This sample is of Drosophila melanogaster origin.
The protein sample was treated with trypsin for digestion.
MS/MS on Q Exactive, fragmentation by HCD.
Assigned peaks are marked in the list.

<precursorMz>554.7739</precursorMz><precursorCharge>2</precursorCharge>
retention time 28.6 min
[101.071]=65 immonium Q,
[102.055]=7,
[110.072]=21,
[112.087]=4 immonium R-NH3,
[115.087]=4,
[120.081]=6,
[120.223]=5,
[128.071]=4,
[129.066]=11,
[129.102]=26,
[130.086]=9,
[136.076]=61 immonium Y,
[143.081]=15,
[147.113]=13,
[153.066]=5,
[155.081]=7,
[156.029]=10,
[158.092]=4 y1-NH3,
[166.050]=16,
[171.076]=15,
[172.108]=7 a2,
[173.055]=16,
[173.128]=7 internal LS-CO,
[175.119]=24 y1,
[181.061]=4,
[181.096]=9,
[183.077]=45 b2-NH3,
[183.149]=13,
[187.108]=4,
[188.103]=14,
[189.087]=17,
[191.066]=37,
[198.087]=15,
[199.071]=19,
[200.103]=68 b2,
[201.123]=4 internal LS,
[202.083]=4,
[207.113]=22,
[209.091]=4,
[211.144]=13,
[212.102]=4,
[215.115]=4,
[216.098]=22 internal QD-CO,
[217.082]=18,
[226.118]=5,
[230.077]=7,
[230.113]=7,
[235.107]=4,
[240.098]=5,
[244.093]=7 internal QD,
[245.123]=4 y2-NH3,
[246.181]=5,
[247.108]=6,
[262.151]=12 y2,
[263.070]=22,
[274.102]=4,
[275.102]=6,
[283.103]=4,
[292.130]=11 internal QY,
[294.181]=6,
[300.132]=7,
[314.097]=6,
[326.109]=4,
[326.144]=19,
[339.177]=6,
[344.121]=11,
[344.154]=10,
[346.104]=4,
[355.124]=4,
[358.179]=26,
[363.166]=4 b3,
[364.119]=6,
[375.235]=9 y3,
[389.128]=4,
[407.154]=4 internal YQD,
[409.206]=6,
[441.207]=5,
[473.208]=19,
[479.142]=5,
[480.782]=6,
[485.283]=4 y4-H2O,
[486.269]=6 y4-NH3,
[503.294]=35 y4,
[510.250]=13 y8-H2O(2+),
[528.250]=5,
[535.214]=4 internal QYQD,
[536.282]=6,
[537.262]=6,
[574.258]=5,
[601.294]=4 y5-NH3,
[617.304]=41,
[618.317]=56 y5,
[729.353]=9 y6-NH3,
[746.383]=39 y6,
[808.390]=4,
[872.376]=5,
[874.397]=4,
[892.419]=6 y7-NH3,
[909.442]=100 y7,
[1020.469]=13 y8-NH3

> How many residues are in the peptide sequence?
9 residues in total.

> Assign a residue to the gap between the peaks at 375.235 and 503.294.
Spacing 128.059 -> glutamine (Q), residue mass 128.059.

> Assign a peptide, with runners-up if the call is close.
AQYQDQLSR
Assignment confidence: high
Other candidates: none found

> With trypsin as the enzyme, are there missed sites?
No site was missed.

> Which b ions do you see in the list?
b2 and b3.

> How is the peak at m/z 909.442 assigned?
It is y7 at m/z 909.442: the last 7 residues (YQDQLSR), charge 1+.

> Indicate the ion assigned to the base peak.
The m/z 909.442 peak is y7, meaning the last 7 residues (YQDQLSR), charge 1+.